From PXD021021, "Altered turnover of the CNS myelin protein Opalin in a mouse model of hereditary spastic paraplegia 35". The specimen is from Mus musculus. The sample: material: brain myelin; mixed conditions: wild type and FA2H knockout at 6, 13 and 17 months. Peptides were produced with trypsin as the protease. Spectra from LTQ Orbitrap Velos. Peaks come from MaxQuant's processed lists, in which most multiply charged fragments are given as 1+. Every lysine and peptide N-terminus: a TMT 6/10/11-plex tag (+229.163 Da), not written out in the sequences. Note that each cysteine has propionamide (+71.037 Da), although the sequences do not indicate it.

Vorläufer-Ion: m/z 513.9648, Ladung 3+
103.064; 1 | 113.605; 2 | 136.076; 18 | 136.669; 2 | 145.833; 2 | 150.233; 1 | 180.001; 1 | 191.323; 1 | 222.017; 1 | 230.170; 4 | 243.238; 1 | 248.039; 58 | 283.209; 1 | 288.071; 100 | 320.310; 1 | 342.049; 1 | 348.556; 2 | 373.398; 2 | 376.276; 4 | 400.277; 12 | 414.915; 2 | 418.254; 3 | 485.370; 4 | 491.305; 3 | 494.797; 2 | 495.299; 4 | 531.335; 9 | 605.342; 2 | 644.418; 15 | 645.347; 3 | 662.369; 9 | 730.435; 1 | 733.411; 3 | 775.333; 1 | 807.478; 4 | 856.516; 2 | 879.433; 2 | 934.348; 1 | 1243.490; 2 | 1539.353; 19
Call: STILYAGNDK
Confidence: near certain
Chemical formula: C63[13C]8H116N14[15N]2O21
Theoretical neutral mass: 1538.8710 Da
Error: +1.0 ppm
Intensity explained: 26%
Cleavages seen: 8 of 9
Neutral mass: 1538.873 Da
Stretches of unproven order: S1-T2
Fragment ions:
m/z 136.076: immonium Y
m/z 230.170: whole tag
m/z 376.276: y1
m/z 418.254: b2
m/z 491.305: y2
m/z 531.335: b3
m/z 605.342: y3
m/z 644.418: b4
m/z 645.347: y4-17
m/z 662.369: y4
m/z 733.411: y5
m/z 807.478: b5
m/z 879.433: y6-17